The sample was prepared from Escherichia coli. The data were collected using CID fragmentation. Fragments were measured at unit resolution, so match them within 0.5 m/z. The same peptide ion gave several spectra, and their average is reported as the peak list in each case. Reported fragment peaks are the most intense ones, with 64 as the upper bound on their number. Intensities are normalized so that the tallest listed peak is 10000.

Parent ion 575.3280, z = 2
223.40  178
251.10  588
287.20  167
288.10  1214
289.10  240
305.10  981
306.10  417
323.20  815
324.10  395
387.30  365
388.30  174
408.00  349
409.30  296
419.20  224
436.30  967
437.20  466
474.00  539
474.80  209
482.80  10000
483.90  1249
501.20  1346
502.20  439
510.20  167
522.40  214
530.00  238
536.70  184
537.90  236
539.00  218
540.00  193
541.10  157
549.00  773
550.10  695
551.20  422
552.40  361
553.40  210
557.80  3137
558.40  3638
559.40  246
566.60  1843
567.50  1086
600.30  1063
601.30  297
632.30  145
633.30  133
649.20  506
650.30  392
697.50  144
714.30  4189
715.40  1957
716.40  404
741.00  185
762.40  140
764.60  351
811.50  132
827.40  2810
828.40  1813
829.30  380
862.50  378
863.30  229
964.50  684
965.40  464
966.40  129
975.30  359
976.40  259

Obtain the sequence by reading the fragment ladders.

Converting the precursor at m/z 575.3280 (2+) to neutral mass gives 1148.641 Da.

In the y series, reading runs from the C-terminus and begins at water plus a proton (19.018):
y2 288.10: +269.08 = a mass that would fit L/I + R
y3 387.30: +99.20 = V
y4 501.20: +113.90 = N
y5 600.30: +99.10 = V
y6 714.30: +114.00 = N
y7 827.40: +113.10 = L/I
y8 964.50: +137.10 = H
Delta mass, final y ion to intact peptide (MH+): 185.15 = a mass that would fit A + N, or G + K/Q

Stepping through the b ions from the N-terminus, beginning from a proton (1.007):
b? 323.20: +322.19 = a stretch that the mass alone does not identify
b? 436.30: +113.10 = L/I
b? 649.20: +212.90 = a mass that would fit G + R, or N + V
b? 862.50: +213.30 = a mass that would fit G + R, or N + V
b? 975.30: +112.80 = L/I
Spacing between the final b ion and MH+ minus water: 156.34 = R

These singly charged ions give only part of the sequence: <185.15>HLNVNVLR. I and L are not distinguished.

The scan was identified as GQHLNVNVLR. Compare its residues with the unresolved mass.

GQ accounts for the 185.15 gap (calc. 185.080).
Peptide mass: 1148.641 Da (calculated).

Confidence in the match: confident, 99%
Assignments:
mz,ion
288.10,y2
305.10,b3-H2O
323.20,b3
387.30,y3
419.20,b4-NH3
436.30,b4
482.80,y8++
501.20,y4
502.20,y4 isotope
600.30,y5
601.30,y5 isotope
649.20,b6
714.30,y6
715.40,y6 isotope
827.40,y7
828.40,y7 isotope
862.50,b8
964.50,y8
965.40,y8 isotope
975.30,b9
976.40,b9 isotope